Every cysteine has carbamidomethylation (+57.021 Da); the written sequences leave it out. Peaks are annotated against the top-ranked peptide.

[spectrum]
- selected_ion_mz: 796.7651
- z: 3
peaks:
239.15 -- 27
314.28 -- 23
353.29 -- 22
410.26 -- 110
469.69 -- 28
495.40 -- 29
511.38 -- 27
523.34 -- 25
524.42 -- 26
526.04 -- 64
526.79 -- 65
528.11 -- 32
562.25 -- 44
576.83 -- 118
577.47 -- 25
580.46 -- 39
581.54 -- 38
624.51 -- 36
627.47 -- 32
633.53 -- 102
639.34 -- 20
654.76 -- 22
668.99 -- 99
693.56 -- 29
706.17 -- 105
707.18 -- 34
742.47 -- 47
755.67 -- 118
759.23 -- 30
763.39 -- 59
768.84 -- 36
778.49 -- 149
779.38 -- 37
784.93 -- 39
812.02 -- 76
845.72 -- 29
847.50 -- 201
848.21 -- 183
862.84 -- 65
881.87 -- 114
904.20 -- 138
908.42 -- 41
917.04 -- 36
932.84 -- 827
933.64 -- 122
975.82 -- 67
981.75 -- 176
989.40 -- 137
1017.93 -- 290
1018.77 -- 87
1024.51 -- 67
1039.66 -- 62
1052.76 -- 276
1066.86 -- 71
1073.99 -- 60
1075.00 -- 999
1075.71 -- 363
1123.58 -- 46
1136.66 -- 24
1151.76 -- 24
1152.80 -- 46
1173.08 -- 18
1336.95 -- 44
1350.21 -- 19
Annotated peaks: 526.79 y8++; 562.25 y9++; 576.83 b11++; 627.47 b6; 633.53 b12++; 668.99 b13++; 742.47 b7; 881.87 y15++; 917.04 b17++; 1039.66 b10; 1052.76 y8; 1123.58 y9; 1152.80 b11
Rank 1: TLQGNLDPSILLAPWNVIEER(+10.01) (strong, 85%)
Matched intensity: 17% | Bond coverage: 7 of 20 | Protein match: Uroporphyrinogen decarboxylase (hemE, A6QI15) | Protein's organism: Staphylococcus aureus | Measured neutral mass: 2387.273 Da

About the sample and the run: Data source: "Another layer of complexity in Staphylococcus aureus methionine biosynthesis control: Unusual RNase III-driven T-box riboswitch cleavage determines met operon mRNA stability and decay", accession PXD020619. Sample species: Staphylococcus aureus subsp. aureus str. Newman. The sample: strain: Newman; material: cells; medium: chemically defined medium without methionine; treatment: methionine addition after methionine deprivation; dose: 10 mM methionine. Cleaved with trypsin. The fragment scans are low resolution (about ±0.5 m/z).